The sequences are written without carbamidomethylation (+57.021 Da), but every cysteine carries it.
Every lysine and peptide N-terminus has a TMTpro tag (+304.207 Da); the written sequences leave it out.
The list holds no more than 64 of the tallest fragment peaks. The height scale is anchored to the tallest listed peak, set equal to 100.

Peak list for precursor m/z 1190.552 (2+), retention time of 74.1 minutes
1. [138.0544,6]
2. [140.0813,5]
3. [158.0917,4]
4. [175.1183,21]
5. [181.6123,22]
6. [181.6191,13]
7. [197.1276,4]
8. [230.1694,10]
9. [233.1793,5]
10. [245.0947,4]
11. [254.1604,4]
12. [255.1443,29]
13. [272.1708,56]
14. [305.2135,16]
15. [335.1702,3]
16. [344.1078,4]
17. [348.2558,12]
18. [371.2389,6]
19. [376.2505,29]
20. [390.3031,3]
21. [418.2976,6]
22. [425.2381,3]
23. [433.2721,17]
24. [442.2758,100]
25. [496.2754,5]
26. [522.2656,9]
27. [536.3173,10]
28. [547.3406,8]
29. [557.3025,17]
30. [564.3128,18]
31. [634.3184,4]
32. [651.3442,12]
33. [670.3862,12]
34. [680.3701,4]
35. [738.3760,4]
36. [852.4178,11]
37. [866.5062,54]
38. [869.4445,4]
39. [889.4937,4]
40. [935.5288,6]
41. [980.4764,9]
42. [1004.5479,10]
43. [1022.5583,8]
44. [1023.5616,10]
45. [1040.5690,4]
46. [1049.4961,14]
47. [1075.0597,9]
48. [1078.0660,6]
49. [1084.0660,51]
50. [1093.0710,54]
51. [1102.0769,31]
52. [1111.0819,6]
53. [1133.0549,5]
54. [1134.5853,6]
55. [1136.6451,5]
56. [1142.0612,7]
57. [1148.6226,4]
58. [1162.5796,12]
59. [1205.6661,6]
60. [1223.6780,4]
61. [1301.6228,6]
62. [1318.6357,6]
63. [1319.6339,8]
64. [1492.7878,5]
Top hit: AGMSSNQS[Phospho]ISS[Phospho]PVLDAVPR (95%)
Monoisotopic mass: 2379.0867 Da; Matched intensity: 58%; Protein's organism: Homo sapiens; Measured neutral mass: 2379.089 Da; Order taken from the database: S8-S11, P12-V13
Ion assignments:
- y1-NH3, 158.0917
- y1, 175.1183
- int. PV, 197.1276
- y2-H2O, 254.1604
- y2-NH3, 255.1443
- y2, 272.1708
- cleaved tag, 305.2135
- a1, 348.2558
- y3, 371.2389
- b1, 376.2505
- int. PVLD, 425.2381
- b2, 433.2721
- y4, 442.2758
- int. PVLDA, 496.2754
- a3, 536.3173
- y5, 557.3025
- b3, 564.3128
- b4, 651.3442
- y6, 670.3862
- b5, 738.3760
- b6, 852.4178
- y8, 866.5062
- y9-H3PO4, 935.5288
- b7, 980.4764
- y10-H3PO4, 1022.5583
- b8-H3PO4, 1049.4961
- b9-H3PO4, 1162.5796

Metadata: Species: Homo sapiens. Experimental condition: strain: RPE1; material: cells; tmt mix: wild type and Cdh1 mutant, barasertib and untreated. Protein digestion was performed with trypsin. MS/MS on Orbitrap Eclipse, fragmentation by HCD.